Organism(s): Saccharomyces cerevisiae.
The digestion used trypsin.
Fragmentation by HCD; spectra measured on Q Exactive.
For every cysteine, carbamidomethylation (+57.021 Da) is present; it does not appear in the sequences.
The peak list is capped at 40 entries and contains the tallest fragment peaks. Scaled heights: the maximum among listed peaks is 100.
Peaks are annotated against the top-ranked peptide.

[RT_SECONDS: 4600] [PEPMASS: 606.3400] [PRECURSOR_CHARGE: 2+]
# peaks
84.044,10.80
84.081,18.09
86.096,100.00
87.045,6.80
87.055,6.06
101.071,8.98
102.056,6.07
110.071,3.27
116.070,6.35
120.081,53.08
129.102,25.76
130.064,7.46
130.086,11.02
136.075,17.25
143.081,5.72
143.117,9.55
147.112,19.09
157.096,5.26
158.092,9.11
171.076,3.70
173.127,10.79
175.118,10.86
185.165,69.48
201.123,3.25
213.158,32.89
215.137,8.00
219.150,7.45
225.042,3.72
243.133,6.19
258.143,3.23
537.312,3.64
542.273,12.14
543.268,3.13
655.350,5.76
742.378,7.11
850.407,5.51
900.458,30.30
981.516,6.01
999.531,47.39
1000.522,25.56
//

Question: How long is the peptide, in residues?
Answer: Peptide length = 11 residues.

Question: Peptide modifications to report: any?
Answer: No modification to report.

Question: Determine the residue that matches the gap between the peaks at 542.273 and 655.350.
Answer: The spacing comes out at 113.077. That corresponds to leucine or isoleucine (L/I), residue mass 113.084.

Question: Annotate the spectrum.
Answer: 86.10 immonium L/I | 120.08 immonium F | 129.10 VG-CO internal | 136.08 immonium Y | 157.10 VG internal | 158.09 y1-NH3 | 173.13 SL-CO internal | 175.12 y1 | 185.17 a2 | 201.12 SL internal | 213.16 b2 | 258.14 VGT internal | 542.27 y4 | 655.35 y5 | 742.38 y6 | 900.46 y8 | 981.52 y9-H2O | 999.53 y9

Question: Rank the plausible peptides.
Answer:
1. VIVGTSLGYFR: high